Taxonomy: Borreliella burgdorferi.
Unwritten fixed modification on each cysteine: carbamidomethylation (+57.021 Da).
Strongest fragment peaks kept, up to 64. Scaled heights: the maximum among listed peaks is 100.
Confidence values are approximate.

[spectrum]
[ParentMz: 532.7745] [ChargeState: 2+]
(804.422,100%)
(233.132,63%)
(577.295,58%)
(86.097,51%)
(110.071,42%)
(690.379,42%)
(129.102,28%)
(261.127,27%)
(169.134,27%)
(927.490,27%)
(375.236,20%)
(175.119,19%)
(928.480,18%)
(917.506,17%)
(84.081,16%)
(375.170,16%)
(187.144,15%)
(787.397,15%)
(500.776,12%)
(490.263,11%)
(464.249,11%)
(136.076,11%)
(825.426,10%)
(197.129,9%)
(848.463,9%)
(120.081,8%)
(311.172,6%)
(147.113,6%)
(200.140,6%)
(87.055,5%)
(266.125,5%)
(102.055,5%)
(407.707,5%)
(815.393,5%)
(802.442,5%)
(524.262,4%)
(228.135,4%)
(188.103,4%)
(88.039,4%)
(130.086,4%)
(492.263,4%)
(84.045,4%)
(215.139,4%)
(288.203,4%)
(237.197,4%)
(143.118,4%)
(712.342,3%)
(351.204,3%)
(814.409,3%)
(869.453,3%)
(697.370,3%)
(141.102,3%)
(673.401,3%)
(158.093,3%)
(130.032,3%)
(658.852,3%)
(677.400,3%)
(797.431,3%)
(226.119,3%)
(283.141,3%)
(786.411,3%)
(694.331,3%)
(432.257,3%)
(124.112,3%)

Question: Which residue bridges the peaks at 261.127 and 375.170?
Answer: The residue matching the gap of 114.043 is asparagine (N), residue mass 114.043.

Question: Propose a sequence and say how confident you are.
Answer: M(+15.99)LNISDSLR [99%]

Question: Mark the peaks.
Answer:
imm. L/I: 86.097
imm. N: 87.055
imm. D: 88.039
y1-NH3: 158.093
y1: 175.119
b2-CH4SO: 197.129
int. LN-CO: 200.140
int. LN: 228.135
a2: 233.132
b2: 261.127
y2: 288.203
b3-CH4SO: 311.172
b3: 375.170
y3: 375.236
y4: 490.263
prec-CH4SO(2+): 500.776
prec-NH3(2+): 524.262
y5: 577.295
y6: 690.379
y7-H2O: 786.411
y7-NH3: 787.397
y7: 804.422
y8: 917.506

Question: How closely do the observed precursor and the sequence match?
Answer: The m/z calculates to 532.7739, so the error is +1.2 ppm.